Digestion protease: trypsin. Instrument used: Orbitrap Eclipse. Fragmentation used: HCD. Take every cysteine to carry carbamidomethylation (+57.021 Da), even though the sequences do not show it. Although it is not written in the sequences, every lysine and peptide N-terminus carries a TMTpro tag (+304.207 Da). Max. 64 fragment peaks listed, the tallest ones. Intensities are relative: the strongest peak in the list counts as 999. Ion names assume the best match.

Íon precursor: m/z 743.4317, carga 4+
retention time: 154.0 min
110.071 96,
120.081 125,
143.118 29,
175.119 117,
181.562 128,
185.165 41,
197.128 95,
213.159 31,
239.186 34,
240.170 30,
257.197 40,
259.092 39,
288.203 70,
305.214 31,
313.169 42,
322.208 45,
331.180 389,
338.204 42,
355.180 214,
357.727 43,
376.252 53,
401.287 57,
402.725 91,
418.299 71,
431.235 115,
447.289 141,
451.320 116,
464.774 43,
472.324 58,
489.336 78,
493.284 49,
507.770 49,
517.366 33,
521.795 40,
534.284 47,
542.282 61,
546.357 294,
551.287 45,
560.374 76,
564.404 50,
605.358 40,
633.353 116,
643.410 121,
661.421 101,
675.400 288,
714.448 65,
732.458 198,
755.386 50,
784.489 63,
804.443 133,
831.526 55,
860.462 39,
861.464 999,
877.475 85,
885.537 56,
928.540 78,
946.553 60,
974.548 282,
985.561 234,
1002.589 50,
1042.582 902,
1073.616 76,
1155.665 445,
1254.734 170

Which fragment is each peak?
y1 +K (451.32) | y2 +I (564.40) | y4 +GY (784.49) | y5 +T (885.54) | b1 +L (418.30) | b2 +A (489.34) | b3 +A (560.37) | b4 +T (661.42) | b5 +A (732.46) | b6 +V (831.53) | b9 +GGG (1002.59) | b4-H2O (643.41) | b5-H2O (714.45) | imm(H) (110.07) | imm(F) (120.08) | tag ion (305.21)

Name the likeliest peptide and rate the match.
LAATAVGGGFFLLQLANHTGYIK, probability 0.99

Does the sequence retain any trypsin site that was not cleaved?
Zero missed sites.

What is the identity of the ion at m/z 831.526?
The ion observed at m/z 831.526 is b6. It represents the first 6 residues (LAATAV), charge 1+.

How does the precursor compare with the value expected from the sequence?
m/z calculated: 743.4320. Resulting error: -0.4 ppm.

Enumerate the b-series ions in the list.
b1, b2, b3, b4, b5, b6 and b9.